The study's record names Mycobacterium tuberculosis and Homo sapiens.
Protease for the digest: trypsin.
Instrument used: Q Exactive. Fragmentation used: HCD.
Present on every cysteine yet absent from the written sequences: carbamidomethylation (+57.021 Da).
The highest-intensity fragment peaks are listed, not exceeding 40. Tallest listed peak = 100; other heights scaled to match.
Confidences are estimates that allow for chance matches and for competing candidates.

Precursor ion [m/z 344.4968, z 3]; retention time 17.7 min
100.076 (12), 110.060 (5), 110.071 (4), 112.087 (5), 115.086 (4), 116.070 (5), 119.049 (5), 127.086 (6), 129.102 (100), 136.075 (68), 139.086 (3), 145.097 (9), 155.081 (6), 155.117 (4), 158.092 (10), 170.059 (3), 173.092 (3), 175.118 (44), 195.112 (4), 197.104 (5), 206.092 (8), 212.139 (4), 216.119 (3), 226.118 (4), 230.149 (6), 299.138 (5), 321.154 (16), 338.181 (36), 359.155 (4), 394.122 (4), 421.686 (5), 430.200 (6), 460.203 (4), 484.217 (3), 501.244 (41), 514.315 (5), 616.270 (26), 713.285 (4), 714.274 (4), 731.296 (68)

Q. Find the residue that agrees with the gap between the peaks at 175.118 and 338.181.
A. The spacing comes out at 163.063. That corresponds to tyrosine (Y), residue mass 163.063.

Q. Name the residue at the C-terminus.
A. It is arginine (R).

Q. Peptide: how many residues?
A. Number of residues: 8.

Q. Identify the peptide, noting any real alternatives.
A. ATKDDYYR (99%)

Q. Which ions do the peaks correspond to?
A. y1 = 175.12 | y2 = 338.18 | y3 = 501.24 | y4 = 616.27 | y5 = 731.30 | y6 2+ = 430.20 | b2 = 173.09 | y1-NH3 = 158.09 | y2-NH3 = 321.15 | y3-NH3 = 484.22 | y5-H2O = 713.29 | y5-NH3 = 714.27 | y6-NH3 2+ = 421.69 | b2-H2O = 155.08 | a2 = 145.10 | internal TK-H2O = 212.14 | internal TK = 230.15 | internal KDD = 359.16 | internal DDY = 394.12 | internal TKDD = 460.20 | imm R-NH3 = 112.09 | imm Y = 136.08

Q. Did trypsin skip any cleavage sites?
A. The chain stayed uncut after K3, which makes 1.

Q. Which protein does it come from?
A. Cystatin-SN (CST1, P01037, Homo sapiens), residues 58 to 65.